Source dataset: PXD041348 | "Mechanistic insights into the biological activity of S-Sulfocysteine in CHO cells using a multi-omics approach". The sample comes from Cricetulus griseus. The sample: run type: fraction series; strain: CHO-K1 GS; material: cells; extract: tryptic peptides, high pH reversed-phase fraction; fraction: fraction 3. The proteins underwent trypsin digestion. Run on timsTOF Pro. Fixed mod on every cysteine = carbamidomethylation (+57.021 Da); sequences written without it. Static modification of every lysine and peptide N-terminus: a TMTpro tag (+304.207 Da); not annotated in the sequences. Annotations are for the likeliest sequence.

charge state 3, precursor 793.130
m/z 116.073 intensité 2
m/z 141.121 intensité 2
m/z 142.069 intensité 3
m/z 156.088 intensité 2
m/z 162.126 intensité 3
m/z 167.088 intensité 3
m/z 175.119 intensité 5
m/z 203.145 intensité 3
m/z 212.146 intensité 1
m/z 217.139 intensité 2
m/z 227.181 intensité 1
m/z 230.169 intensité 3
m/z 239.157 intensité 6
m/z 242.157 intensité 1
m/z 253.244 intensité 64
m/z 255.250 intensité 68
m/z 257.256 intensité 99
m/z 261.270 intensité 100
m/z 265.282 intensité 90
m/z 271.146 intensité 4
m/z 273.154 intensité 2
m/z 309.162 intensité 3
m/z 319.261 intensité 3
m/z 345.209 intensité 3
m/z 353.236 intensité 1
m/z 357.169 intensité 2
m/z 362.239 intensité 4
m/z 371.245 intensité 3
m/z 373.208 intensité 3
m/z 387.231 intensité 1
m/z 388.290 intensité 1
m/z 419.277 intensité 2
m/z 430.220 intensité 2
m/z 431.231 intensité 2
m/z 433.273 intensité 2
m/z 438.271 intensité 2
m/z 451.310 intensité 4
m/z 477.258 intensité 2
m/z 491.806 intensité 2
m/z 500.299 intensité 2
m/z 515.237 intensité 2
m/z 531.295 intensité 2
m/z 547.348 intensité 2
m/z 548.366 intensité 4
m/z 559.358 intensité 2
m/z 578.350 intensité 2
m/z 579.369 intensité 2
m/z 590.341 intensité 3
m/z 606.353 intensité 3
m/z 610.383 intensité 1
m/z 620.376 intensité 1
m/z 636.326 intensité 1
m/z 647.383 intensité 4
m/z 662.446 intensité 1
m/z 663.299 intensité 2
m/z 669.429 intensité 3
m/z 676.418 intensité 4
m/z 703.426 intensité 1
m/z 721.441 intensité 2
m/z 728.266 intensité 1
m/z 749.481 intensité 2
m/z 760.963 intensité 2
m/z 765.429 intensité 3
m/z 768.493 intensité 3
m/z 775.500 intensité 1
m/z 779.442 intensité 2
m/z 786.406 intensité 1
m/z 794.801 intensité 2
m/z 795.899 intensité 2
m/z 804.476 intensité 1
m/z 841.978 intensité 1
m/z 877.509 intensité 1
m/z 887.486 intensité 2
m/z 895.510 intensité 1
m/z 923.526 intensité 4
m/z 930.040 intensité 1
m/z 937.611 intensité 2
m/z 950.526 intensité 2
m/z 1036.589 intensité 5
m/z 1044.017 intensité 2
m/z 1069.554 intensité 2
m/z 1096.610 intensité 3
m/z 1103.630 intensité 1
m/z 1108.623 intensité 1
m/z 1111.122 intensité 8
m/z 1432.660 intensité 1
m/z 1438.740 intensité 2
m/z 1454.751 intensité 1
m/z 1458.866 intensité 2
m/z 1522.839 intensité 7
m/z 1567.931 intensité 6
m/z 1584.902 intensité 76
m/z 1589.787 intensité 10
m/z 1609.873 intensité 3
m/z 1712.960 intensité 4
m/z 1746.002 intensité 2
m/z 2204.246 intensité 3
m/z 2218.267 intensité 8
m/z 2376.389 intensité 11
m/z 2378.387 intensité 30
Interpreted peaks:
- y3, 669.429
- y4, 768.493
- y7, 1458.866
- y10, 1746.002
- y11++, 930.040
- b4, 703.426
- b5, 804.476
- b7++, 676.418
- b9, 1609.873
- y7-NH3++, 721.441
Sequence: DVIATDKEEVAFK (confidence 0.90)
Modifications: only the fixed ones
Elemental formula: C89[13C]21H180N18[15N]6O32
Calculated monoisotopic mass: 2376.3722 Da
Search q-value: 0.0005
Protein match: Malate dehydrogenase (Mdh1, G3HDQ2)
Species: Cricetulus griseus
Measured neutral mass: 2376.368 Da
Stretches of unproven order: D1-V2, A11-K13